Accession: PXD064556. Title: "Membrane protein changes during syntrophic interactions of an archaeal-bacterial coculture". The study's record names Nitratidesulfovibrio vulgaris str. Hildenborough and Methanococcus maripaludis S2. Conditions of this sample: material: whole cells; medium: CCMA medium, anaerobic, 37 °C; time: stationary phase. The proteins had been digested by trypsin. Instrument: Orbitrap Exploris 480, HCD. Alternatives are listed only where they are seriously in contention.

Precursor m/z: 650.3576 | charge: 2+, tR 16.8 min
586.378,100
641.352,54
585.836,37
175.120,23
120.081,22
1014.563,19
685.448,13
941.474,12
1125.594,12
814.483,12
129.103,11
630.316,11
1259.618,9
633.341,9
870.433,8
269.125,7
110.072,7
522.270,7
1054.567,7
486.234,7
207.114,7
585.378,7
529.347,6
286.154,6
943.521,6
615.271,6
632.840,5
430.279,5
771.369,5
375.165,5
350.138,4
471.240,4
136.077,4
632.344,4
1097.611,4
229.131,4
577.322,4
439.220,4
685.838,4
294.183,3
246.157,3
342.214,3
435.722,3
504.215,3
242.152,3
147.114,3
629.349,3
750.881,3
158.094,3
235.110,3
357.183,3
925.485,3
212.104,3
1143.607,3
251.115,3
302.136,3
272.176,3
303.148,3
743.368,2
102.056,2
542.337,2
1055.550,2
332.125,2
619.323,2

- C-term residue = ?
  Arginine, R.

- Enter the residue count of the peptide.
  It has 12 residues.

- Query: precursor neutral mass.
  By the relation M = (m/z − 1.00728) × 2, M is 1298.701 Da.

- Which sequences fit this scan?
  ERAEEGVVALAR - almost certain

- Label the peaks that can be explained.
  641.352,p-H2O++
585.836,y11++
175.120,y1
1014.563,y10
941.474,b9
1125.594,b11
814.483,y8
870.433,b8
269.125,b2-NH3
1054.567,b10
486.234,b4
529.347,y5
286.154,b2
943.521,y9
615.271,b5
430.279,y4
771.369,b7
471.240,b9++
229.131,y2-NH3
577.322,y11-NH3++
246.157,y2
342.214,y3-NH3
435.722,b8++
158.094,y1-NH3
743.368,a7
102.056,a1

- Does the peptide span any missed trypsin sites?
  1 in total, after R2.